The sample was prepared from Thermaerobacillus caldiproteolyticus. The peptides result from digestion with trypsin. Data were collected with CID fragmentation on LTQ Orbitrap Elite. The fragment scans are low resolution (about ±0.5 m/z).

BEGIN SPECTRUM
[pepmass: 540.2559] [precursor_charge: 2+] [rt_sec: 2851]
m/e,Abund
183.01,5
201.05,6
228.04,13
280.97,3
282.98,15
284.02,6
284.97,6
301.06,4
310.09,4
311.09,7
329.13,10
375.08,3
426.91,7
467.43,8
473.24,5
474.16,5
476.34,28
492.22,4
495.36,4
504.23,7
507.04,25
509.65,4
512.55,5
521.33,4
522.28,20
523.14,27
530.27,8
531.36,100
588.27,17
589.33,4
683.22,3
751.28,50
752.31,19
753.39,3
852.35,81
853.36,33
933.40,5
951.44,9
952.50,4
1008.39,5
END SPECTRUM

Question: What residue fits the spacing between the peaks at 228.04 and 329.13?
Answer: With a residue mass of 101.05, threonine (T) matches the gap of 101.09.

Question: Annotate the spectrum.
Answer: 310.09 y2; 473.24 y3; 588.27 y4; 751.28 y5; 852.35 y6; 951.44 y7; 476.34 y7++; 1008.39 y8; 228.04 b3; 329.13 b4; 492.22 b5; 311.09 b4-H2O; 474.16 b5-H2O; 301.06 a4; 531.36 p-H2O++; 853.36 y6 isotope; 952.50 y7 isotope

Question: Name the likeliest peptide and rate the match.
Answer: AGVTYDYYK [99%]

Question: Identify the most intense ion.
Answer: The ion observed at m/z 531.36 is p-H2O++. It represents the whole peptide after loss of water.

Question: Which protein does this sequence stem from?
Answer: Neutral metalloproteinase (HNR31_000623, A0A7V9Z4I5), residues 311 to 319.

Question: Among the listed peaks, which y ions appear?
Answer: y2, y3, y4, y5, y6, y7 and y8.

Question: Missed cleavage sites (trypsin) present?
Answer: None.